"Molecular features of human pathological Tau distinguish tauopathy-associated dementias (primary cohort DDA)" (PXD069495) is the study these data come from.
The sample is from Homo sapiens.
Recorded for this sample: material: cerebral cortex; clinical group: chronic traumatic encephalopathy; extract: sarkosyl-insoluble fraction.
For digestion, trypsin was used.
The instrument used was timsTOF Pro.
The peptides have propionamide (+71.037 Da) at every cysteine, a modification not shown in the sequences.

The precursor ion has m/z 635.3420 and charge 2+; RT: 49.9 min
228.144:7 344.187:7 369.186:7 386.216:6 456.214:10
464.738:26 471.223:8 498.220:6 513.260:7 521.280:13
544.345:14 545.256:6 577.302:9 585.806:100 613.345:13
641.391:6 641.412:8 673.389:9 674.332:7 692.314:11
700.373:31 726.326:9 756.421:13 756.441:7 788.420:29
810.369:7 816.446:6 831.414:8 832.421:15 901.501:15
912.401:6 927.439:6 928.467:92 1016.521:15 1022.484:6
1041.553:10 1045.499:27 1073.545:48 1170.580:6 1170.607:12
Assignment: VPGDIDEVNALK, 0.99
Calculated monoisotopic mass: 1268.6612 Da
Bond coverage: 7 of 11
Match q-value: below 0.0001
Protein: Rho GTPase-activating protein 39 (ARHGAP39, Q9C0H5)
Protein positions: 933-944
Organism: Homo sapiens
Residues whose order the peaks leave open: V8-K12
Labelled peaks:
498.220	int PGDID
544.345	y5
577.302	y11-NH3(2+)
585.806	y11(2+)
673.389	y6
726.326	b7
788.420	y7
901.501	y8
1016.521	y9
1073.545	y10
1170.607	y11
Apparently also in the isolation window: LNIPMSQVNPR, charge 2, m/z 634.84; its peaks: y3 386.216, y5 613.345, y6 700.373, y7 831.414, y8 928.467, y9 1041.553